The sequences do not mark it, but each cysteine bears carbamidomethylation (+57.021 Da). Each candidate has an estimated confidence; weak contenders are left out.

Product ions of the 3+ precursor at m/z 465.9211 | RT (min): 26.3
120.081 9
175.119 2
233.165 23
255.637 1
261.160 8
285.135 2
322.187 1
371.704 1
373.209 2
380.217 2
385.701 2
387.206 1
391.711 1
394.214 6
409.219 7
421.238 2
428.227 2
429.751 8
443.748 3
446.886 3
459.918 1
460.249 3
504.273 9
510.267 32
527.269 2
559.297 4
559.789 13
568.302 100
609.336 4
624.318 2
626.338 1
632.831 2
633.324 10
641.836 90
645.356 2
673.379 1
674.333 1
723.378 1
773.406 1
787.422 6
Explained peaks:
- 568.302: y9++
- 641.836: y10++
- 510.267: y4
- 233.165: a2
- 559.789: y9-NH3++
- 633.324: y10-NH3++
- 120.081: imm. F
- 504.273: y8++
- 261.160: b2
- 409.219: y3
- 394.214: b6++
- 787.422: b6
- 559.297: y9-H2O++
- 609.336: y5
- 443.748: b7++
- 460.249: prec-NH3+++
- 385.701: b6-NH3++
- 428.227: y10+++
- 175.119: y1
- 632.831: y10-H2O++
- 527.269: int. QRQN
- 723.378: y6
- 322.187: y2
- 673.379: b5
- 255.637: y4++
- 459.918: prec-H2O+++
Best match: IFQRQNVTSFR, 99%
Elemental formula: C62H98N20O17
Calculated mass: 1394.7419 Da
Mass error: -0.3 ppm
Bond coverage: 9 of 10
Stretches of unproven order: R4-Q5

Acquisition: Sample conditions: run type: standard. The spectra were recorded with HCD fragmentation. Origin: chemical peptide synthesis.